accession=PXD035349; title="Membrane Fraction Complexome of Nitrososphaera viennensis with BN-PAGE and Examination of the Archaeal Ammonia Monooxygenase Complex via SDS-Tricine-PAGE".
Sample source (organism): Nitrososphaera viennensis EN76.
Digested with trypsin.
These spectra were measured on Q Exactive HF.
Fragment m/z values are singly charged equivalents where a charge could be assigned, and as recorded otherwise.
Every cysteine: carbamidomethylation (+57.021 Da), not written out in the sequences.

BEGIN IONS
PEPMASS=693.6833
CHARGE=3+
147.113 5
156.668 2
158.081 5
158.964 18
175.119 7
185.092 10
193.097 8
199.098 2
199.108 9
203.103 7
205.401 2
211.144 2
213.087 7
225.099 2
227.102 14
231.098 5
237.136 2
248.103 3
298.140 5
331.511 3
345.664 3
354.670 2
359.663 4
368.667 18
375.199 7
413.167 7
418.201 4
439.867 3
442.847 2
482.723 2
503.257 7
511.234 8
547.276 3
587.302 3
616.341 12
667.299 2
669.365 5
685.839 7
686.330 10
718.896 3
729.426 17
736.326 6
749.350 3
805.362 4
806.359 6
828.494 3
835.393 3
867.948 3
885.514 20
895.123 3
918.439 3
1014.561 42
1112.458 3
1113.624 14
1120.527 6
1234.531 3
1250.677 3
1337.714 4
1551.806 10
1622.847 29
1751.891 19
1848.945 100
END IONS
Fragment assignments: 175.119: y1 +R; 375.199: y3 +AE; 503.257: y4 +Q; 616.341: y5 +L; 729.426: y6 +L; 828.494: y7 +V; 885.514: y8 +G; 1014.561: y9 +E; 1113.624: y10 +V; 1250.677: y11 +H; 1337.714: y12 +S; 669.365: y12(2+); 718.896: y13(2+) +V; 1551.806: y14 +D; 1622.847: y15 +A; 1751.891: y16 +E; 1848.945: y17 +P; 231.098: b2 +ET; 213.087: b2-H2O; 203.103: a2; 199.108: internal TP; 225.099: internal SH; 227.102: internal PE; 237.136: internal HV; 298.140: internal PEA; 413.167: internal PEAD
Ranked matches: {"ETPEADVSHVEGVLLQAER": "99%"}
PTMs: none; Chemical formula: C88H143N25O33; Share of listed intensity explained: 67%; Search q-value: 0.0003; Source protein: Putative cupredoxin (NVIE_003680, A0A060HCU8); Species: Nitrososphaera viennensis; Order not fixed by the main ion series: E1-T2, A17-E18